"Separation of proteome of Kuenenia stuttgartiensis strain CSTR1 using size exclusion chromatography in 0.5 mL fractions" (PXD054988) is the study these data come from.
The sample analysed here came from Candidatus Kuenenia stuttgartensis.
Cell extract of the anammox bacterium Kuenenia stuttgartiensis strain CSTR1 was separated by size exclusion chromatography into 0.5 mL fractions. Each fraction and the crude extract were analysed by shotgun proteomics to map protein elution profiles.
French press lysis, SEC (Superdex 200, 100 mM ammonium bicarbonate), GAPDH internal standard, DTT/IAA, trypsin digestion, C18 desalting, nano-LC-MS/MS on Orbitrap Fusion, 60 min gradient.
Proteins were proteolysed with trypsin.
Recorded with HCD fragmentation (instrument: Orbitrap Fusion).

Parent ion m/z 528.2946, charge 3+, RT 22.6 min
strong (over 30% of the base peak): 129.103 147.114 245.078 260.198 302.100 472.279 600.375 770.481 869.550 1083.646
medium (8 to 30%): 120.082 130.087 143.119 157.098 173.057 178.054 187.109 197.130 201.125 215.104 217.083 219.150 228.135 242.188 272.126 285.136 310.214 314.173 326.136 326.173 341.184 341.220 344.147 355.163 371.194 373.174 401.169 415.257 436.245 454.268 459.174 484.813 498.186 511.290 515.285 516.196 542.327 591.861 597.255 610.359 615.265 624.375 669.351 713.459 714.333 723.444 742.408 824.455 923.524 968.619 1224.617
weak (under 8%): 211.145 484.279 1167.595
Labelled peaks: 147.114 y1, 260.198 y2, 472.279 y4, 600.375 y5, 713.459 y6, 770.481 y7, 869.550 y8, 968.619 y9, 484.813 y9++, 1083.646 y10, 542.327 y10++, 591.861 y11++, 742.408 y14++, 157.098 b2, 272.126 b3, 401.169 b4, 615.265 b6, 714.333 b7, 130.087 y1-NH3, 242.188 y2-H2O, 454.268 y4-H2O, 597.255 b6-H2O, 129.103 a2, 373.174 a4, 173.057 int GD, 187.109 int VD-CO, 215.104 int VD, 217.083 int DE-CO, 245.078 int DE, 302.100 int GDE, 314.173 int VDV, 326.136 int DEV-H2O, 326.173 int PDI, 341.184 int KPD, 344.147 int DEV, 371.194 int DVVG, 459.174 int DEVD
ID: VGDEVDVVGIKPDIK, near certain, 99%
Mods: none; Intensity explained: 73%; Bonds covered: 13 of 14; Precursor neutral mass: 1581.862 Da; Residues the ladder does not order: P12-D13